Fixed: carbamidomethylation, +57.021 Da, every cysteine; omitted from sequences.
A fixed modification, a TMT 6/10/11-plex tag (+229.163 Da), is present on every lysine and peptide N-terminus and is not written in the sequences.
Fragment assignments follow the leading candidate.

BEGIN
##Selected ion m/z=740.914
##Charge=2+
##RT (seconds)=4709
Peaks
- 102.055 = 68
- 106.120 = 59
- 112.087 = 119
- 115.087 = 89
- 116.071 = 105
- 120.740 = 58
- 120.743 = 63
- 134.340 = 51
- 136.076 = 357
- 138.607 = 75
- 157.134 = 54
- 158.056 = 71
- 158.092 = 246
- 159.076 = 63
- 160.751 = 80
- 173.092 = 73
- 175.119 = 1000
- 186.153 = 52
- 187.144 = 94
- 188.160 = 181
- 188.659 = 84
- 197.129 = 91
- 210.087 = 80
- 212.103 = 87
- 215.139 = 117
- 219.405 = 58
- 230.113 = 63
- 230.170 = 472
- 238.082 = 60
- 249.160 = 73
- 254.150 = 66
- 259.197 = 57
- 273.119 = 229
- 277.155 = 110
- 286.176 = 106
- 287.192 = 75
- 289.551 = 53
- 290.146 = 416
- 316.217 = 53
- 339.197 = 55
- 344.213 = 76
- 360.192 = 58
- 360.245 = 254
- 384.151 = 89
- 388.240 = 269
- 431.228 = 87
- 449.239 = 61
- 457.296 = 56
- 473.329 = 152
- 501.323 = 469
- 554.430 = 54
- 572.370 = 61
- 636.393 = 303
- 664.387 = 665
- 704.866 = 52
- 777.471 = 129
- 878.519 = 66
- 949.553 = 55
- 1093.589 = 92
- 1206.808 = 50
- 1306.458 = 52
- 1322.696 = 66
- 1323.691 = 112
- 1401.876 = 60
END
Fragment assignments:
y1	175.119
y2	290.146
y9	1093.589
b1	287.192
b2	388.240
b3	501.323
b4	664.387
b5	777.471
b6	878.519
b7	949.553
y1-NH3	158.092
y2-NH3	273.119
a1	259.197
a2	360.245
a3	473.329
a4	636.393
int TA	173.092
int TL-CO	187.144
int TL-H2O	197.129
int TL	215.139
int LY-CO	249.160
int LY	277.155
int ITA	286.176
int YITA	449.239
E immonium	102.055
R-NH3 immonium	112.087
Y immonium	136.076
cleaved tag	230.170
Possible peptides: {"GTLYITAIEDR": 0.99}
Modifications: only the fixed ones
Share of listed intensity explained: 71%
Bond coverage: 9 of 10
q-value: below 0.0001
Stretches of unproven order: I8-E9

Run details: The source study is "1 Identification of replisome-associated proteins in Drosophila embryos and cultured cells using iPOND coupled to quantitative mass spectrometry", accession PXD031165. The sample under study is from Drosophila melanogaster. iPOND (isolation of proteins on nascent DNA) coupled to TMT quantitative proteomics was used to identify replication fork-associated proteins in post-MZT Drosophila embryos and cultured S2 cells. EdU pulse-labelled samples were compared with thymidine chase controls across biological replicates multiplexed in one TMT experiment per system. The sample: material: whole embryos; time: 3-5 h after egg laying (post-MZT); extract: iPOND streptavidin pull-down of EdU-labelled nascent chromatin; multiplexed conditions: EdU pulse and thymidine chase replicates. Digested with trypsin. Fragmentation was carried out by HCD.